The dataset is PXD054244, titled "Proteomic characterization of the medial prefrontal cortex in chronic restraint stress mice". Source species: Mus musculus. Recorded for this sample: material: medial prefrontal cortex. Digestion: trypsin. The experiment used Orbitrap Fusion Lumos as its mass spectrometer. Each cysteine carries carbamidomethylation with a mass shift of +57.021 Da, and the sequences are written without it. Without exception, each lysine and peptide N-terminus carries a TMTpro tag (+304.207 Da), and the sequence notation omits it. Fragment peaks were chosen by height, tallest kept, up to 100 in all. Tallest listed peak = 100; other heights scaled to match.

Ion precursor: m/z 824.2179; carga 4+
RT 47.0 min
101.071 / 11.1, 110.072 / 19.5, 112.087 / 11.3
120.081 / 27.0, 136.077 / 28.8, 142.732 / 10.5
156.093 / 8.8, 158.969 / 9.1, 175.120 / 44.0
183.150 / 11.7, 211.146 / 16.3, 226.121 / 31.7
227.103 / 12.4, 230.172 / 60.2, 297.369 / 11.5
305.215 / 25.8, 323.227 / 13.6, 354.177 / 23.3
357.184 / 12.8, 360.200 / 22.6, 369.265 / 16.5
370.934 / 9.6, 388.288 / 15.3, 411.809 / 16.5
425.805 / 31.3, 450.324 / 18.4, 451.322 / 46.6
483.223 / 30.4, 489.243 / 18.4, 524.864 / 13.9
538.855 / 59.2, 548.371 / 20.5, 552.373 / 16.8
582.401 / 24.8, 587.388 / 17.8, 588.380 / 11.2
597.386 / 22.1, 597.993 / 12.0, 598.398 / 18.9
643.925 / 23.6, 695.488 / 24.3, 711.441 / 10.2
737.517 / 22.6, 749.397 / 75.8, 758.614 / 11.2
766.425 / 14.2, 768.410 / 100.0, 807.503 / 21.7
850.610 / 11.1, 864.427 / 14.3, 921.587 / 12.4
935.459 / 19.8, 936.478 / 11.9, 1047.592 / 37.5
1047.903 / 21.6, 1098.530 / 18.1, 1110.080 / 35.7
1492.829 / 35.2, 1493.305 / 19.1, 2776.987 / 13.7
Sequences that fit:
* KLPEPLFTNDKYADFIEANR	99%
PTMs: only the fixed ones
Elemental formula: C133[13C]21H240N30[15N]6O42
Precursor error: +4.5 ppm
Bond coverage: 12 of 19
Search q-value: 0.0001
Protein match: Rho GTPase-activating protein 21 (Arhgap21, Q6DFV3)
Protein positions: 1223-1242
Organism: Mus musculus
Assignments:
m/z 112.087: immonium R-NH3
m/z 120.081: immonium F
m/z 136.077: immonium Y
m/z 175.120: y1
m/z 305.215: intact tag
m/z 360.200: y3
m/z 369.265: b1²⁺
m/z 425.805: b2²⁺
m/z 489.243: y4
m/z 538.855: b4²⁺
m/z 587.388: b5²⁺
m/z 643.925: b6²⁺
m/z 737.517: b1
m/z 749.397: y6
m/z 850.610: b2
m/z 864.427: y7
m/z 935.459: y8
m/z 1098.530: y9